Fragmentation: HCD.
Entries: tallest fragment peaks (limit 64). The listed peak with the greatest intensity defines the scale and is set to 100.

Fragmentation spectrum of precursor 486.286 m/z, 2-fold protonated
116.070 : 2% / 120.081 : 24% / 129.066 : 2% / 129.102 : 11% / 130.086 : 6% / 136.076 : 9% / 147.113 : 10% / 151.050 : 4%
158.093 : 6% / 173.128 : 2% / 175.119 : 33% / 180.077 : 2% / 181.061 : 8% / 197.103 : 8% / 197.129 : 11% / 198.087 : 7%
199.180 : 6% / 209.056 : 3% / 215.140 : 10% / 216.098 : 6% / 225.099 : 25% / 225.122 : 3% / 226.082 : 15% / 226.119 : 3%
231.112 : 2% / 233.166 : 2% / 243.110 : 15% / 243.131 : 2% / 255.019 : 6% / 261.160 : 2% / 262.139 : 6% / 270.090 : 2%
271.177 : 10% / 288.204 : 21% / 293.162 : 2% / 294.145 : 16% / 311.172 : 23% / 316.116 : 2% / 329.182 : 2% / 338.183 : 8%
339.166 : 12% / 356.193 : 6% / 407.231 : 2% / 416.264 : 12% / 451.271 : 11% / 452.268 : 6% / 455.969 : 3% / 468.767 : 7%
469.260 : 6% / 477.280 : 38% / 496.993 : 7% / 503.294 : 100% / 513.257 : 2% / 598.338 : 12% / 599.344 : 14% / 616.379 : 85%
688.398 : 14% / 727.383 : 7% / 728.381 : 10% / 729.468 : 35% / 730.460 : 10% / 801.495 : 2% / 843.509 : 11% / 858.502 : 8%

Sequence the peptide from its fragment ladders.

For the precursor at m/z 486.286 in charge state 2+, the neutral mass is 970.557 Da.

y series, read from the C-terminus, beginning at water plus a proton (19.018):
y1 175.119: +156.101 = R
y2 288.204: +113.085 = L/I
y3 416.264: +128.060 = Q
y4 503.294: +87.030 = S
y5 616.379: +113.085 = L/I
y6 729.468: +113.089 = L/I
y7 843.509: +114.041 = N
How far from the last y ion to MH+? 128.06 = Q

b ladder (N-terminus first), start = proton (1.007):
b2 243.110: +242.103 = a gap (could be N + Q, in either order)
b3 356.193: +113.083 = L/I

Match: QNILSQLR, calculated mass 970.556 Da. The steps do not tell L from I, so the letters chosen there are not shown by the ladders.

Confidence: 99%
Assignments:
m/z 175.119: y1
m/z 288.204: y2
m/z 416.264: y3
m/z 503.294: y4
m/z 616.379: y5
m/z 729.468: y6
m/z 843.509: y7
m/z 243.110: b2
m/z 356.193: b3
m/z 158.093: y1-NH3
m/z 271.177: y2-NH3
m/z 225.099: b2-H2O
m/z 226.082: b2-NH3
m/z 338.183: b3-H2O
m/z 339.166: b3-NH3
m/z 451.271: b4-H2O
m/z 477.280: parent-H2O++
m/z 198.087: SQ-H2O internal
m/z 216.098: SQ internal
m/z 311.172: LSQ-H2O internal
m/z 329.182: LSQ internal